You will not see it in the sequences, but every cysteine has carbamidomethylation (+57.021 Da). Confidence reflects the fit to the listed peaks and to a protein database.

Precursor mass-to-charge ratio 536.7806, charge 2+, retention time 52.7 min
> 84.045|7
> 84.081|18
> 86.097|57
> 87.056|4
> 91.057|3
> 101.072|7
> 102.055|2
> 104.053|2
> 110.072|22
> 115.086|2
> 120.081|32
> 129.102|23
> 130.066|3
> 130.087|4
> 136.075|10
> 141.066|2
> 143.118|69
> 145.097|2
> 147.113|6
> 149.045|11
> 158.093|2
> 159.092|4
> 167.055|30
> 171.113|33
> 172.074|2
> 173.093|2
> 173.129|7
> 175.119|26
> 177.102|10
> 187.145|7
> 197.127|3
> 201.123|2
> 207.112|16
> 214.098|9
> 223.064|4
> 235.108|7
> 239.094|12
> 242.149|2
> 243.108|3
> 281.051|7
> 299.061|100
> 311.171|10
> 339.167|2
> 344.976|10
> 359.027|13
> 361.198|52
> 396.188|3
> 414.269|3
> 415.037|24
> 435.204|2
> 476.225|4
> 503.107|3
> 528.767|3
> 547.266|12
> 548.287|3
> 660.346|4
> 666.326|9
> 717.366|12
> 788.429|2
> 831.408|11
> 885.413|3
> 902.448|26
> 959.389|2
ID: AVANGLADWR (confidence 99%)
Modified residues: none
Precursor mass error: +0.5 ppm
Matched intensity: 42%
Backbone bonds with an ion: 8 of 9
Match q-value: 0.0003
Precursor neutral mass: 1071.547 Da
Explained peaks: 86.10 = Imm-L/I, 87.06 = Imm-N, 143.12 = a2, 158.09 = y1-NH3, 159.09 = Imm-W, 171.11 = b2, 175.12 = y1, 242.15 = b3, 243.11 = int. ANG, 339.17 = b4-NH3, 361.20 = y2, 396.19 = b5-NH3, 476.23 = y3, 547.27 = y4, 660.35 = y5, 717.37 = y6, 831.41 = y7, 885.41 = y8-NH3, 902.45 = y8

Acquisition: Source species: Dreissena polymorpha. Hemolymph centrifuged into hemocytes (Tri-reagent extraction) and plasma (acetone precipitation); short SDS-PAGE migration, single band, trypsin digestion; nanoLC C18 90 min gradient, Q Exactive HF data-dependent Top20, spectral counting. Digestion enzyme: trypsin. Analysis was carried out on Q Exactive HF.